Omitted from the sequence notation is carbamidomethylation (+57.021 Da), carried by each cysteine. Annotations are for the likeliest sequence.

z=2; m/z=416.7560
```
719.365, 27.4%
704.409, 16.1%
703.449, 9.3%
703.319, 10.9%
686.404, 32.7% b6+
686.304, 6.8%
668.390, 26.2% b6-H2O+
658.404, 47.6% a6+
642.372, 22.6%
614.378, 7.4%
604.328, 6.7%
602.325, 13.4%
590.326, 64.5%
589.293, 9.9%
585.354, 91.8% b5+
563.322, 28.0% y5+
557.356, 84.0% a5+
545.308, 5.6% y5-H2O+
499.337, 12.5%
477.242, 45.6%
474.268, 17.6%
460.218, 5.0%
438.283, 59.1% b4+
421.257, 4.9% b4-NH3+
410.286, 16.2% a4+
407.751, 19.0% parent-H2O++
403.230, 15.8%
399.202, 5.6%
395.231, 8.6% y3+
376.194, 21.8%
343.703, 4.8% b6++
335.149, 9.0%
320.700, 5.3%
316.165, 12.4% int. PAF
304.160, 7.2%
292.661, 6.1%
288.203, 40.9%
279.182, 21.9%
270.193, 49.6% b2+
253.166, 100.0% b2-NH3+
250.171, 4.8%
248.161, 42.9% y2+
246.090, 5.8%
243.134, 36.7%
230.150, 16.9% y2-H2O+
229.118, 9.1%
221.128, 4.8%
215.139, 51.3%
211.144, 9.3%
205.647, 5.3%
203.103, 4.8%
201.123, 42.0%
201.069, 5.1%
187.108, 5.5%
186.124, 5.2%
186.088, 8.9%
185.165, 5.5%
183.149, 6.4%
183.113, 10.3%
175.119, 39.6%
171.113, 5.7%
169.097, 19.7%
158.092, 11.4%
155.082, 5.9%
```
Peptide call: LRPAFTK
Estimated confidence: 0.90
Other possibilities: none
Modified residues: none | Molecular formula: C39H65N11O9 | Theoretical neutral mass: 831.4967 Da | Explained intensity: 48% | Protein match: Acetyl-CoA acetyltransferase (phbA, Q5LXA8) | Protein's organism: Ruegeria pomeroyi | Residues the ladder does not order: L1-R2, P3-A4

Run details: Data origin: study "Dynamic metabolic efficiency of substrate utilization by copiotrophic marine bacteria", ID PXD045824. Organisms in this study: Alteromonas macleodii and Ruegeria pomeroyi DSS-3. Sample conditions: strain: DSS-3; material: cells; medium: acetate. Protein digestion was performed with trypsin. Instrument = Orbitrap Fusion.